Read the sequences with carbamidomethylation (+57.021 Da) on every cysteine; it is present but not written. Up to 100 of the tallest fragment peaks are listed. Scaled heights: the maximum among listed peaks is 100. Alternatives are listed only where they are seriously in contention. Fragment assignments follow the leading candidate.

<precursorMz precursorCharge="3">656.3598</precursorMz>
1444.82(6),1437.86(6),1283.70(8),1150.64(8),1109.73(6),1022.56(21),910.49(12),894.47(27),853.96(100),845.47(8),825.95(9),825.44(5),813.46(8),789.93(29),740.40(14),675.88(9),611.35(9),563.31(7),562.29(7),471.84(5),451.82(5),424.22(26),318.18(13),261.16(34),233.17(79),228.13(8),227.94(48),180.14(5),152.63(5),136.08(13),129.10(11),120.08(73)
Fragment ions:
  853.96 b17²⁺
  233.17 a2
  120.08 immonium F
  261.16 b2
  789.93 y16²⁺
  894.47 y10
  424.22 y4
  1022.56 y11
  740.40 y15²⁺
  318.18 b3
  136.08 immonium Y
  910.49 y19²⁺
  129.10 y1-H2O
  675.88 y14²⁺
  825.95 y17²⁺+i
  611.35 y13²⁺
  228.13 int(GAV)
  1150.64 y12
  825.44 y17²⁺
Possible sequences:
  FLGAVEEAKKGGGTVVYGGK, probability 99%
PTMs: none | Chemical formula: C89H143N23O27 | Theoretical neutral mass: 1966.0524 Da | Matched intensity: 80%

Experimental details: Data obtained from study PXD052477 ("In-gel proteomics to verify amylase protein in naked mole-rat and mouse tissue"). The study covers Mus musculus and Heterocephalus glaber. The sample: extract: in-gel tryptic digest. The peptides come from proteins digested with trypsin. MS instrument: Orbitrap Exploris 480 | fragmentation: HCD.